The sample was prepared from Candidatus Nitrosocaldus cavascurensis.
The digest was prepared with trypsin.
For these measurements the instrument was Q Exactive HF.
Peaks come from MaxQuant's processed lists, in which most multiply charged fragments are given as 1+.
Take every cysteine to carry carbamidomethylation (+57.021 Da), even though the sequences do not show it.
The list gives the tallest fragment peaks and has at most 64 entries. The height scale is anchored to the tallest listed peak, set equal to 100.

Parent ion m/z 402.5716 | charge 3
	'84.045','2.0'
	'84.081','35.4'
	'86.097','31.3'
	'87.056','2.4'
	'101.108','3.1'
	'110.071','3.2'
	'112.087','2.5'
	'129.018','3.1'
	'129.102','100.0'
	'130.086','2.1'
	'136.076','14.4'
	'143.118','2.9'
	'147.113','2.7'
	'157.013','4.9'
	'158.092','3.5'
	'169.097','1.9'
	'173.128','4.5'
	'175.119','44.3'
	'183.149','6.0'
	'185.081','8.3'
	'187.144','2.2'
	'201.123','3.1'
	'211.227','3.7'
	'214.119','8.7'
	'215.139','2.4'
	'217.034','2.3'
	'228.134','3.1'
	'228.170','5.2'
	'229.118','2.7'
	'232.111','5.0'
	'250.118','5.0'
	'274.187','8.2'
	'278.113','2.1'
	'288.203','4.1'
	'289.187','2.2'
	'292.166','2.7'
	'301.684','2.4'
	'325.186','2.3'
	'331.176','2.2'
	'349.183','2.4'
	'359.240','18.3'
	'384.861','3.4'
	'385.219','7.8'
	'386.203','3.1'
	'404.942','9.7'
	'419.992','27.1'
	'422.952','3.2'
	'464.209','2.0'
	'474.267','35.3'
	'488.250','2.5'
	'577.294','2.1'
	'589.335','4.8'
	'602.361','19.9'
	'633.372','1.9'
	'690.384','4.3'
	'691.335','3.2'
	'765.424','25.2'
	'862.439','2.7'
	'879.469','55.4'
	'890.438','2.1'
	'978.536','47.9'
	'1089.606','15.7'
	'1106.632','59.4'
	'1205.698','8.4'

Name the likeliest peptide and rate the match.
#1 VKVNYKDALR (99%)

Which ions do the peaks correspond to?
- 84.081: K-NH3 immonium
- 86.097: L/I immonium
- 87.056: N immonium
- 101.108: K immonium
- 112.087: R-NH3 immonium
- 136.076: Y immonium
- 158.092: y(1)-NH3
- 175.119: y(1)
- 214.119: VN internal
- 228.170: b(2)
- 250.118: NY-CO internal
- 278.113: NY internal
- 288.203: y(2)
- 292.166: YK internal
- 301.684: y(5)²⁺
- 359.240: y(3)
- 474.267: y(4)
- 602.361: y(5)
- 765.424: y(6)
- 862.439: y(7)-NH3
- 879.469: y(7)
- 978.536: y(8)
- 1089.606: y(9)-NH3
- 1106.632: y(9)
- 1205.698: p

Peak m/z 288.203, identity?
m/z 288.203 = y(2); the last 2 residues (LR), charge 1+.

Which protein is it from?
CARDB domain-containing protein (NCAV_1626, A0A2K5AT44), residues 513 to 522.

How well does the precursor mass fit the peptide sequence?
Compared with the calculated m/z (402.5715), the error amounts to +0.1 ppm.

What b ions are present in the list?
b2.